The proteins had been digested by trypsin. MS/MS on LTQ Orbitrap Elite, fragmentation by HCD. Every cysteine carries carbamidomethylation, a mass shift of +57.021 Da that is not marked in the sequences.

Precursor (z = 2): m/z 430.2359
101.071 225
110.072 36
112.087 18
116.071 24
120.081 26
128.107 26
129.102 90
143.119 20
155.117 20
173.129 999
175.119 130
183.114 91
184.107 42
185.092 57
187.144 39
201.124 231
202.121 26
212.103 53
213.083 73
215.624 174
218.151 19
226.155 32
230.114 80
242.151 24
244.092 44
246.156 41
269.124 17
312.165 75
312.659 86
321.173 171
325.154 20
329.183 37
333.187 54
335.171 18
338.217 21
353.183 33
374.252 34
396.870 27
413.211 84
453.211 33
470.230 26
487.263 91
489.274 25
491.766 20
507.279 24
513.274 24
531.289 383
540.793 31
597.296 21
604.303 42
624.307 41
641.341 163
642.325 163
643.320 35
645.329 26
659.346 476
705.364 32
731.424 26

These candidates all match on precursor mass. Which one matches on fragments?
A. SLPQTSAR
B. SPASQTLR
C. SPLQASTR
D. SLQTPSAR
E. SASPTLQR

D fits best.

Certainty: firm
Annotation: 173.129: a2, 659.346: y6, 531.289: y5, 201.124: b2, 101.071: imm Q, 215.624: y4^2, 321.173: y6-H2O^2, 641.341: y6-H2O, 642.325: y6-NH3, 175.119: y1, 183.114: b2-H2O, 230.114: int. QT, 185.092: int. PS, 333.187: y3, 212.103: int. QT-H2O, 246.156: y2, 329.183: b3, 202.121: int. QT-CO, 513.274: y5-H2O, 242.151: int. LQ, 112.087: imm R-NH3